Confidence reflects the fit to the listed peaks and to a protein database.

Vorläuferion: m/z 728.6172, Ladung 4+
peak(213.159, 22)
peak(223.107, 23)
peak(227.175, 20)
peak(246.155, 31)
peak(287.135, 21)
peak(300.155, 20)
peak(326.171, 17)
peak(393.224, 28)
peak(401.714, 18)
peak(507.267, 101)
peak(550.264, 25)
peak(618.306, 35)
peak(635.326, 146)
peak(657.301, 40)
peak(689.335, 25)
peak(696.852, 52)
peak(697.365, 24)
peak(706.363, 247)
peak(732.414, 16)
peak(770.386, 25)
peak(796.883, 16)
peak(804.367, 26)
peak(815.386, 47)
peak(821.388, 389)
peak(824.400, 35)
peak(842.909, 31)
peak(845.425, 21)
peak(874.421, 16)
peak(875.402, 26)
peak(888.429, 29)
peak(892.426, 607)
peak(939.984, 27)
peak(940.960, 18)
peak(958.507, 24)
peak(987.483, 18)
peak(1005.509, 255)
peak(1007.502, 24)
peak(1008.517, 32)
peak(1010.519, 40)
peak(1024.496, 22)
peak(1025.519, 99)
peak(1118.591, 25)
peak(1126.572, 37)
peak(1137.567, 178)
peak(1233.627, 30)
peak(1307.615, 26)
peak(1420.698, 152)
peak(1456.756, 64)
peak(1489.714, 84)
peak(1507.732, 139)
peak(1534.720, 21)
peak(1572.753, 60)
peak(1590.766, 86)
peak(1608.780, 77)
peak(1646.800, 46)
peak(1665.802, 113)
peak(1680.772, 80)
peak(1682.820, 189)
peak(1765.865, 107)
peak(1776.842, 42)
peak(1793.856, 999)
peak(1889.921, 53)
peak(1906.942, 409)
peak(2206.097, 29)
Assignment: IPDIHRFEEPWSTGQILADAQNFAR
How sure: almost certain
Modifications: none | Molecular formula: C131H195N37O39 | Monoisotopic mass: 2910.4413 Da | Precursor mass error: -0.5 ppm | Bonds covered: 17 of 24 | Protein match: Cytosol aminopeptidase (NEMVEDRAFT_v1g247890, A7SX56) | Protein positions: 191-215 | Organism: Nematostella vectensis | Neutral mass: 2910.440 Da | Order not fixed by the main ion series: I1-D3, I4-R6, F7-E8, P10-W11, A24-R25
Annotation: b15 at 1793.856 | y8 at 892.426 | b16 at 1906.942 | y7 at 821.388 | y9 at 1005.509 | y6 at 706.363 | b9 at 1137.567 | b11 at 1420.698 | y5 at 635.326 | b12 at 1507.732 | b14 at 1665.802 | a15 at 1765.865 | y4 at 507.267 | b13-H2O at 1590.766 | b12-H2O at 1489.714 | b13 at 1608.780 | b16-NH3 at 1889.921 | b15-NH3 at 1776.842 | internal PWSTGQ at 657.301 | b17++ at 1010.519 | b14-H2O++ at 824.400 | b8 at 1008.517 | y2 at 246.155 | b15-H2O++ at 888.429 | b19 at 2206.097 | y3 at 393.224 | y8-NH3 at 875.402 | y7-NH3 at 804.367 | y6-NH3 at 689.335 | y10 at 1118.591 | internal TGQ at 287.135 | internal LAD at 300.155 | internal IL at 227.175 | b3 at 326.171 | b6 at 732.414 | y8-H2O at 874.421

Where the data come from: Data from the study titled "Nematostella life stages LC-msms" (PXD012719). The sample derives from Nematostella vectensis. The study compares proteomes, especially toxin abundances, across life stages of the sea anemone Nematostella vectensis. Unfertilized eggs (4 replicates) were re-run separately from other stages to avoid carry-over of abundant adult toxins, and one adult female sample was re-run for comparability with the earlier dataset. Proteolysis: trypsin. Acquired on Q Exactive. These are deconvoluted peaks, so an ion of higher charge, the precursor included, can appear at its 1+ m/z.